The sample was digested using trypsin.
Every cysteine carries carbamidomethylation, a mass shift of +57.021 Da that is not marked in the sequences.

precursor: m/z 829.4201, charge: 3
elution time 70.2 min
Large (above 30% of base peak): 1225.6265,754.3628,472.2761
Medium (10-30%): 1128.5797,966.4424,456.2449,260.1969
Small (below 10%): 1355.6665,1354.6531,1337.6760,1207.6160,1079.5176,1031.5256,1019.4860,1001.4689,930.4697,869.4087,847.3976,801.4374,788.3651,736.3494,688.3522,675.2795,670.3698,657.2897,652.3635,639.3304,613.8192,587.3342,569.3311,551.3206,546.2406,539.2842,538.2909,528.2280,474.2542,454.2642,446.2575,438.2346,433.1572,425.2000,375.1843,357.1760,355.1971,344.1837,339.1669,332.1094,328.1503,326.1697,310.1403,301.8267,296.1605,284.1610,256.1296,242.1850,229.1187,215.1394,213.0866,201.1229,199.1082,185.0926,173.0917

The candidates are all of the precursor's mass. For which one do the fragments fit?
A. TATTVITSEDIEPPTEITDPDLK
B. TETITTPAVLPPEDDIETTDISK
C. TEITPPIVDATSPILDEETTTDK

The answer is A.

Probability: 99%
Interpreted peaks: b2 173.0917, DP-CO internal 185.0926, PT internal 199.1082, TV internal 201.1229, DP internal 213.0866, IT internal 215.1394, DI internal 229.1187, y2-H2O 242.1850, b3-H2O 256.1296, y2 260.1969, PPT internal 296.1605, PTE-H2O internal 310.1403, PDL internal 326.1697, PTE internal 328.1503, SED internal 332.1094, TEI internal 344.1837, b4-H2O 357.1760, b4 375.1843, EPPT internal 425.2000, TSED internal 433.1572, a5 446.2575, y4-H2O 454.2642, b5-H2O 456.2449, y4 472.2761, b5 474.2542, b6-H2O 569.3311, b6 587.3342, PPTEIT internal 639.3304, b7-H2O 670.3698, y6 688.3522, y7 801.4374, y15-H2O^2 847.3976, y8 930.4697, b10-H2O 1001.4689, b10 1019.4860, y9 1031.5256, y10 1128.5797, y11-H2O 1207.6160, y11 1225.6265, y12 1354.6531, y12 M+1 1355.6665